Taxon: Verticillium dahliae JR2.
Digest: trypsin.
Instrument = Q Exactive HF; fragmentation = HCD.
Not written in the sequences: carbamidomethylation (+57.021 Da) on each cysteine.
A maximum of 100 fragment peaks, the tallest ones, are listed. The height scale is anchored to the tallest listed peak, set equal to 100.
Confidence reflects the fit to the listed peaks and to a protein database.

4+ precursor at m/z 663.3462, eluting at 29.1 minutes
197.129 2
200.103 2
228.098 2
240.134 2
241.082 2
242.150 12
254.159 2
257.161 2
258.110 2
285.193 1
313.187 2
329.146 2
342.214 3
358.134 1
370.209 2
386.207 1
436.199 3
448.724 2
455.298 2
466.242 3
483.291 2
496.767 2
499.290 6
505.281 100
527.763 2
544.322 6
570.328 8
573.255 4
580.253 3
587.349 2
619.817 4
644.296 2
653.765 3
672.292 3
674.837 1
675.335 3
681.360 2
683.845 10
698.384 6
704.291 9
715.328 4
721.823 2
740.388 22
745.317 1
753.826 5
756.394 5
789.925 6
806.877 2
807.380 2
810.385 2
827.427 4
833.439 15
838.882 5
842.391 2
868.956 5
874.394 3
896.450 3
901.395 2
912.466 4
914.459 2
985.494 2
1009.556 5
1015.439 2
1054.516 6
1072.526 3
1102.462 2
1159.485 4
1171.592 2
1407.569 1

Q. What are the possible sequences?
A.
#1 KQEIAQESASVIQNDPRPDNAIAR [0.99]

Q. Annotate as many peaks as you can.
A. 544.32: y5 | 756.39: y7 | 1009.56: y9 | 505.28: y9²⁺ | 619.82: y11²⁺ | 683.85: y12²⁺ | 740.39: y13²⁺ | 789.93: y14²⁺ | 833.44: y15²⁺ | 868.96: y16²⁺ | 912.47: y17²⁺ | 257.16: b2 | 386.21: b3 | 499.29: b4 | 570.33: b5 | 698.38: b6 | 827.43: b7 | 914.46: b8 | 985.49: b9 | 1072.53: b10 | 1171.59: b11 | 342.21: y3-NH3 | 496.77: y9-NH3²⁺ | 674.84: y12-H2O²⁺ | 675.34: y12-NH3²⁺ | 240.13: b2-NH3 | 681.36: b6-NH3 | 896.45: b8-H2O | 448.72: b8-H2O²⁺ | 1054.52: b10-H2O | 527.76: b10-H2O²⁺ | 200.10: int(AQ) | 242.15: int(IQ) | 254.16: int(PR) | 258.11: int(QE) | 313.19: int(IAQ) | 329.15: int(AQE) | 358.13: int(QND) | 370.21: int(NAIA) | 466.24: int(DPRP)

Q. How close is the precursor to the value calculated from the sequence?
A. Taking 663.3440 as the calculated m/z, the error equals +3.3 ppm.